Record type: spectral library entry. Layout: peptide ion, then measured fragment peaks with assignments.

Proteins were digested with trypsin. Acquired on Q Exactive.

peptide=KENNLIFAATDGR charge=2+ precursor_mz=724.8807
102.056 4 E immonium
106.183 3
107.553 3
111.212 3
112.087 4 R-NH3 immonium
115.088 3
120.082 7 F immonium
126.203 3
129.103 63
132.076 3
136.076 29
136.190 3
147.113 9
158.093 13 y1-NH3+
175.120 16 y1+
181.096 4
201.124 6
211.140 4
215.114 6 y2-NH3+
215.141 5
219.114 7 internal-FA
229.094 10 internal-NN
232.141 100 y2+
240.135 14 b2-H2O+
258.145 6 b2+
279.742 4
312.129 4
342.178 17 internal-NNL
372.193 7 b3+
373.186 6
424.183 6
441.213 10
469.206 7 b4-NH3+
519.256 8 y5+
554.296 5
571.323 5 a5+
582.296 8 b5-NH3+
590.290 22 y6+
599.315 6 b5+
640.699 6
684.415 7
737.358 93 y7+
750.335 6
850.444 91 y8+
883.642 6
963.519 20 y9+
964.536 7
1077.549 9
1191.606 28 y11+
1200.040 6
1320.660 15 y12+
Confidence: near certain

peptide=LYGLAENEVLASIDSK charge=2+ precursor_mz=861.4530
101.070 13
110.072 12
119.049 6
120.081 7
128.107 3
130.086 7 y1-NH3+
132.076 4
136.076 100 Y immonium
143.118 13 internal-GL-CO
147.113 17 y1+
169.134 4
171.113 11 internal-GL
173.128 12 internal-SI-CO
175.119 12
183.113 4 internal-SI-H2O
185.128 4 internal-LA
199.108 3
201.086 7 internal-AE
201.123 4 internal-SI
216.097 7 internal-EN-CO
216.134 4 y2-H2O+
221.092 12 internal-YG
234.145 32 y2+
242.150 15 internal-GLA
243.110 19
244.093 11 internal-EN
249.160 68 a2+
250.119 3
257.197 16
261.157 3
277.155 32 b2+
289.154 3
334.176 69 b3+
335.137 4
343.162 11 internal-NEV
349.171 20 y3+
355.128 6
356.193 6
387.274 3
399.201 4
405.215 13 internal-YGLA
419.265 6
462.258 7 y4+
549.289 32 y5+
620.328 28 y6+
621.312 5
699.413 11
715.400 4 y7-H2O+
733.406 28 y7+
742.405 5
832.483 13 y8+
872.409 6 b8-H2O+
1042.549 10
1075.560 8 y10+
1102.838 5
1106.780 5
1113.605 5
1153.638 9
1204.589 11 y11+
1205.613 5
1224.697 8
1240.584 5
1275.648 12 y12+
1446.721 6
Confidence: near certain

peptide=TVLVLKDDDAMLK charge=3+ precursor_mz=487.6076
101.070 14
102.056 2
104.053 6 M immonium
110.072 2
120.081 15
120.598 1
128.108 10
129.103 57 y1-H2O+
130.087 9 y1-NH3+
136.076 6
147.114 19 y1+
155.118 3
157.135 1
168.220 1
173.129 100 a2+
175.119 6
183.114 1 b2-H2O+
185.092 2
185.165 29 internal-VL-CO
197.128 1
199.180 2
201.124 20 b2+
213.160 12 internal-VL
215.139 8
217.136 2
231.061 1 internal-DD
240.135 3
242.187 3 y2-H2O+
243.135 1
258.145 2
260.197 6 y2+
299.803 1
305.160 2
314.206 2 b3+
322.189 2
330.166 1
346.087 2 internal-DDD
366.826 2
386.722 1
417.129 3 internal-DDDA
421.256 8
442.378 3
462.275 3 y4+
464.262 2
468.228 3 y8++
533.254 2
534.338 6
536.275 2
579.293 1
676.262 3
692.324 2 y6+
789.349 3 y7-H2O+
807.356 10 y7+
871.455 2
903.478 3
935.449 7 y8+
1325.724 2
1495.186 2
Confidence: near certain

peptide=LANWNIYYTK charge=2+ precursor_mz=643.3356
101.072 6
119.050 6
120.081 45
129.103 33 y1-H2O+
130.087 11 y1-NH3+
133.061 5
136.076 100 Y immonium
143.118 10
147.113 22 y1+
157.134 11 a2+
171.113 8
175.120 16
185.129 10 b2+
185.165 6
199.181 31
201.124 15
203.103 5
203.120 6
207.099 9
226.119 9
227.176 19
228.135 6
229.118 11
231.098 12
240.133 5
244.094 5
248.162 8 y2+
258.144 10
272.124 8
276.157 6
283.145 36
284.197 36
301.131 10
315.171 9
317.176 8
332.193 17
369.288 5
407.195 9
411.228 8 y3+
447.220 10
448.216 31
489.241 8
504.241 15
561.301 17
570.261 5
574.287 8 y4+
612.274 10
630.286 9
633.288 9
665.370 31
672.331 10
689.363 10
727.300 16
753.461 8
784.323 8
789.377 24
804.384 10
840.479 5
841.367 5
888.436 13
897.404 5
1012.439 31
1058.541 7
1240.538 7
Confidence: near certain